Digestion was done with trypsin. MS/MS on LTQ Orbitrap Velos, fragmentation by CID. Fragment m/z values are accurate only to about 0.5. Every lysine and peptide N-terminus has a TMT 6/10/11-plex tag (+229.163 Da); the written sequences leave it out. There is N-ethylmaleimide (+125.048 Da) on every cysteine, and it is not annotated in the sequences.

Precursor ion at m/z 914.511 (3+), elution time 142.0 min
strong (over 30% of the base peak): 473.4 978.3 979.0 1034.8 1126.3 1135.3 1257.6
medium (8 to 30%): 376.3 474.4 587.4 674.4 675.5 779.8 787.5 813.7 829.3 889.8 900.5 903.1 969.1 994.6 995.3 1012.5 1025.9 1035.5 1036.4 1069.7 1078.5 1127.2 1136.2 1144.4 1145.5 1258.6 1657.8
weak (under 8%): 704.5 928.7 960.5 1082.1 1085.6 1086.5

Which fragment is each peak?
y1 at 376.3; y2 at 473.4; y3 at 587.4; y4 at 674.4; y5 at 787.5; y6 at 900.5; b6 at 928.7; b8 at 1144.4; b9 at 1257.6; b12 2+ at 779.8; b13 2+ at 829.3; b16 2+ at 978.3; b17 2+ at 1034.8; b18 2+ at 1078.5; b19 2+ at 1135.3; b16-H2O 2+ at 969.1; b19-H2O 2+ at 1126.3; y2 isotope at 474.4; b9 isotope at 1258.6

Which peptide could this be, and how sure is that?
1. QTLDQLSEIGQDVGQLLSNPK [0.99]

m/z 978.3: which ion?
The m/z 978.3 peak is b16 2+, meaning the first 16 residues (QTLDQLSEIGQDVGQL), charge 2+.

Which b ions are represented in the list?
b6, b8, b9, b12, b13, b16, b17, b18 and b19.

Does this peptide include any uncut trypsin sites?
The peptide contains none.